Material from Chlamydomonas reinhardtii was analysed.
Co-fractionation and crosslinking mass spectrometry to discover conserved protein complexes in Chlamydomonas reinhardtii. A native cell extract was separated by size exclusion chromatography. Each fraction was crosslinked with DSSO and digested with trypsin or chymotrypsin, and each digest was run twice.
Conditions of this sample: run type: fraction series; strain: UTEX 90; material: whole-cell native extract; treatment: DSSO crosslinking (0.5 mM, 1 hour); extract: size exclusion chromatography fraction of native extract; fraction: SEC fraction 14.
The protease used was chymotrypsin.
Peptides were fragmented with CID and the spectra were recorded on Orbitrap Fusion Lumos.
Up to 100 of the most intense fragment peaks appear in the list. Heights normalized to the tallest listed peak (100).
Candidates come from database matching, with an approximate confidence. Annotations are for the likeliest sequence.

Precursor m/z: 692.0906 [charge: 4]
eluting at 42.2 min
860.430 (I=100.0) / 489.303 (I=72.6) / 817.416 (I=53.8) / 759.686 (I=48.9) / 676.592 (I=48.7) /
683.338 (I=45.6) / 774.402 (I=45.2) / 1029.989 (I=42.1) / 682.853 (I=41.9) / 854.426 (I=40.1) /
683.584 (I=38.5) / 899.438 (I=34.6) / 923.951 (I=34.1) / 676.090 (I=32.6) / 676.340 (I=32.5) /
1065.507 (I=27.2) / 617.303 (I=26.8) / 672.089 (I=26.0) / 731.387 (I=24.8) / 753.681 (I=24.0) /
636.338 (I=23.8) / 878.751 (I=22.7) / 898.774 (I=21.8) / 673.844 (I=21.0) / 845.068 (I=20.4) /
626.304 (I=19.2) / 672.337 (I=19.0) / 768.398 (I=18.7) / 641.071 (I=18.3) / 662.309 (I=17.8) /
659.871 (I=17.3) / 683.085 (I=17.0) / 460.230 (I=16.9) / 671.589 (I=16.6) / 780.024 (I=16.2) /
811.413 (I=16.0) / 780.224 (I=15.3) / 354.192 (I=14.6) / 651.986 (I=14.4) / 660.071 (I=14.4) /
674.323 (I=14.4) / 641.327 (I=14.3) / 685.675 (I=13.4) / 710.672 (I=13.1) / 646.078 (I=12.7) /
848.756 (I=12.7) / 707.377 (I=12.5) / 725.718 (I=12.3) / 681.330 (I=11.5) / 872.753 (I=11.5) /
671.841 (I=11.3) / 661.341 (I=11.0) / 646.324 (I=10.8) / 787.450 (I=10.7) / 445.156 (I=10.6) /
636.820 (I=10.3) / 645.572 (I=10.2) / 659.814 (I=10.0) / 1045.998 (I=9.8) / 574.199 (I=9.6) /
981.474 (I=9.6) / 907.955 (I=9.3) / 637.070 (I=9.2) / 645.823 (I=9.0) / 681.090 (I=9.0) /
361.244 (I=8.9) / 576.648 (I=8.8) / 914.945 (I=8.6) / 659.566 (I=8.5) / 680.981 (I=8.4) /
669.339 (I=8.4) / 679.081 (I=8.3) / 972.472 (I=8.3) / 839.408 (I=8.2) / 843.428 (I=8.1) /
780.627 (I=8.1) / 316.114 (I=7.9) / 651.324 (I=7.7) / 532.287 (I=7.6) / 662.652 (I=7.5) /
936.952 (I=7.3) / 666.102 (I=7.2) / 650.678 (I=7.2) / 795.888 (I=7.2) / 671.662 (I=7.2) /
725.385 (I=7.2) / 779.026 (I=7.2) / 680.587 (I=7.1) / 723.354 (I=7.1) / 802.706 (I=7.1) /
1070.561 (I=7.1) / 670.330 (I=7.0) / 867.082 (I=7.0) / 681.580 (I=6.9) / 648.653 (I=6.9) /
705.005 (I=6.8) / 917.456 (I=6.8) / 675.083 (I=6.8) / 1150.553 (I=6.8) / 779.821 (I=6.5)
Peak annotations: 316.114 b(3), 354.192 y(7)^2, 361.244 y(3), 445.156 b(4), 460.230 y(9)^2, 489.303 y(5), 574.199 b(5), 636.338 y(6), 645.572 y(23)^4, 645.823 y(23)^4 iso1, 646.078 y(23)^4 iso2, 646.324 y(23)^4 iso3, 648.653 b(17)^3, 650.678 y(18)^3, 676.090 precursor-CH4SO^4, 676.340 precursor-CH4SO^4 iso1, 676.592 precursor-CH4SO^4 iso2, 707.377 y(7), 710.672 b(19)^3, 731.387 y(20)^3, 759.686 b(20)^3, 774.402 y(21)^3, 817.416 y(22)^3, 845.068 b(23)^3, 860.430 y(23)^3, 878.751 b(24)^3, 898.774 y(24)^3, 914.945 b(16)-H2O^2, 923.951 b(16)^2, 972.472 b(17)^2, 1029.989 b(18)^2, 1065.507 b(19)^2
Proposed sequence: ADEEEIEEEVKKKSTTPDAM(+15.99)GAKTL
Estimated confidence: near certain
Other candidates: none close
Calculated mass: 2764.3324 Da | Mass error: +0.3 ppm | Bond coverage: 14 of 24 | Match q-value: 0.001 | Neutral mass: 2764.333 Da | Residues whose order the peaks leave open: I6-E7, E8-T16, G21-A22